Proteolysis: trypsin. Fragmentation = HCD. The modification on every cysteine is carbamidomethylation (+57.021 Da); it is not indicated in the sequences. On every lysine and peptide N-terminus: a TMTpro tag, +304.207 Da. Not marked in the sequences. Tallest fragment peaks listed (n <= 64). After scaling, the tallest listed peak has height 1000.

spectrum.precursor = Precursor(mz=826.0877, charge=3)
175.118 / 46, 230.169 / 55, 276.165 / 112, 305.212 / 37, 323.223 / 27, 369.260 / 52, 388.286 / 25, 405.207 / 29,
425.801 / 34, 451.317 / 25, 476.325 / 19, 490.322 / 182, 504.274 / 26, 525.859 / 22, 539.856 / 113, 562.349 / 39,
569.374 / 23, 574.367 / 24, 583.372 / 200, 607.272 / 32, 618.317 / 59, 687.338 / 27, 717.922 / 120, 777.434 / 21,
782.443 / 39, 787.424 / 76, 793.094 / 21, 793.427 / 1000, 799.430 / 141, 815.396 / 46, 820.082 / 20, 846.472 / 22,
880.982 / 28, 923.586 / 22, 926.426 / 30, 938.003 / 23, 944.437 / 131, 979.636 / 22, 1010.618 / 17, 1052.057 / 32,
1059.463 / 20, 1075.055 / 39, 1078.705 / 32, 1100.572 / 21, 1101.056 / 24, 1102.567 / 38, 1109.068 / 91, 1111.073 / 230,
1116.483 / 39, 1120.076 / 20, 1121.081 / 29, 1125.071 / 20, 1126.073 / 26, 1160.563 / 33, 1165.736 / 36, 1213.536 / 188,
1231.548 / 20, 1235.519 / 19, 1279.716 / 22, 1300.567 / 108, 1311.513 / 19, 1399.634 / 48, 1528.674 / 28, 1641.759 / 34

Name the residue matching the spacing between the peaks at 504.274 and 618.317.
A difference of 114.043 is observed; it matches asparagine (N), residue mass 114.043.

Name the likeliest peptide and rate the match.
KLEVSPGDEQS[Phospho]NVETR, 0.99

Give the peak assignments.
mz,ion
793.427,precursor-98(3+)
583.372,b5(2+)
1213.536,y11-98
490.322,b3(2+)
944.437,y8-98
717.922,b8(2+)
539.856,b4(2+)
276.165,y2
1300.567,y12-98
618.317,y5
369.260,b1(2+)
1399.634,y13-98
815.396,y7-98
175.118,y1
782.443,b9(2+)
1116.483,y10-98
305.212,whole tag
1165.736,b5
1641.759,y15-98
425.801,b2(2+)
1052.057,b14-98(2+)
1078.705,b4
607.272,y11-98(2+)
405.207,y3
880.982,b11-98(2+)
1528.674,y14-98
687.338,y6-98
504.274,y4
574.367,b5-18(2+)
1101.056,b14(2+)
938.003,b12-98(2+)
979.636,b3
846.472,b10(2+)
1059.463,y9-98
820.082,precursor-18(3+)
1311.513,y11

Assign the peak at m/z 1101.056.
You are looking at b14(2+) at m/z 1101.056, which corresponds to the first 14 residues (KLEVSPGDEQSNVE), charge 2+.